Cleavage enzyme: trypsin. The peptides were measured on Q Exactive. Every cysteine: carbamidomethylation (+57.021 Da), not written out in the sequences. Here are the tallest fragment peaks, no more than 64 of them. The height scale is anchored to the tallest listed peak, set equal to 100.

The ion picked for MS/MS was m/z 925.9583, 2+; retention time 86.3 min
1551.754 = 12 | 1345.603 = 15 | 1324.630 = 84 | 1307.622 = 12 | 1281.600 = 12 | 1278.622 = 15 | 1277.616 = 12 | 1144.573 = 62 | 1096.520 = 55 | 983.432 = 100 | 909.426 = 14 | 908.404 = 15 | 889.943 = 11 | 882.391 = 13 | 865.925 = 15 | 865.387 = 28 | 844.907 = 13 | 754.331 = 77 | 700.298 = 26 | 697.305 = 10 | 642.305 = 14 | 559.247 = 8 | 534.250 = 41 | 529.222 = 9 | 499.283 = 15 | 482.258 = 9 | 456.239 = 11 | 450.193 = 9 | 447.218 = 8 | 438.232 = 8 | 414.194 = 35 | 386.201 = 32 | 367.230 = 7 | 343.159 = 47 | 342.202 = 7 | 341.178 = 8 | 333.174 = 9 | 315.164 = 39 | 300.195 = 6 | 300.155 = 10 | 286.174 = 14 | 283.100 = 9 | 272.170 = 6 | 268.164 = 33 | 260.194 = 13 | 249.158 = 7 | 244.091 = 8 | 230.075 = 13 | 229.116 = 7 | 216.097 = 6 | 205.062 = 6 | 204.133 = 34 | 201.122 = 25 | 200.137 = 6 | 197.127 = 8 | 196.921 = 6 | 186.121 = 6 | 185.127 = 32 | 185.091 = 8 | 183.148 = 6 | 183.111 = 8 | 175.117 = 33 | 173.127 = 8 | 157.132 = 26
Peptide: LAN(deam)GGIDLITQGYSNEGK
Match probability: 99%
PTMs: deamidation on N3; Monoisotopic mass: 1849.9058 Da; Mass error: -2.0 ppm; Share of listed intensity explained: 60%; Backbone bonds with an ion: 14 of 17
Peak labels: 157.132 -> a(2); 185.127 -> b(2); 186.121 -> y(2)-H2O; 201.122 -> internal ID-CO; 204.133 -> y(2); 216.097 -> internal NE-CO; 229.116 -> internal ID; 230.075 -> internal N(deam)GG; 244.091 -> internal NE; 300.155 -> b(3); 315.164 -> y(3)-H2O; 333.174 -> y(3); 342.202 -> internal IDL; 343.159 -> internal N(deam)GGI; 386.201 -> a(5); 414.194 -> b(5); 447.218 -> y(4); 450.193 -> internal TQGY; 534.250 -> y(5); 642.305 -> b(7); 697.305 -> y(6); 754.331 -> y(7); 882.391 -> y(8); 983.432 -> y(9); 1096.520 -> y(10); 1324.630 -> y(12); 1551.754 -> y(15)